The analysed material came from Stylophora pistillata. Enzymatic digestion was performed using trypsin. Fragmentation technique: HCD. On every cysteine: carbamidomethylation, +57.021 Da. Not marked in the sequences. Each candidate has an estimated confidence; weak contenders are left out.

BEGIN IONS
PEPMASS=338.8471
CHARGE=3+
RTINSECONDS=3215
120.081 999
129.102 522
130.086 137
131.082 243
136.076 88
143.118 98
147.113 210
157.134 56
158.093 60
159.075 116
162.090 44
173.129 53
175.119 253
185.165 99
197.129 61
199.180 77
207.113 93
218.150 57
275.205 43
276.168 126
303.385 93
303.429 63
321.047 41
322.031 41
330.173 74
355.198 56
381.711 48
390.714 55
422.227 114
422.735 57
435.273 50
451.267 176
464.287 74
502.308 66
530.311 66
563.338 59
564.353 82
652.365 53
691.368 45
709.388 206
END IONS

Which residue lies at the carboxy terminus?
The residue is lysine (K).

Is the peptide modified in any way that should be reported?
None to report.

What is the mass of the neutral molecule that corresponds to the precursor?
Applying (m/z − 1.00728) × 3 yields 1013.519 Da.

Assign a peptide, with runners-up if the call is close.
FSAGTEFKK, almost certain, 99%

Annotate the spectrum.
- 147.113: y1+ +K
- 275.205: y2+ +K
- 276.168: y4++ +EF
- 652.365: y5+ +T
- 709.388: y6+ +G
- 355.198: y6++
- 390.714: y7++ +A
- 129.102: y1-H2O+
- 130.086: y1-NH3+
- 691.368: y6-H2O+
- 381.711: y7-H2O++
- 207.113: a2+
- 131.082: internal-SA-CO
- 159.075: internal-SA
- 120.081: immonium F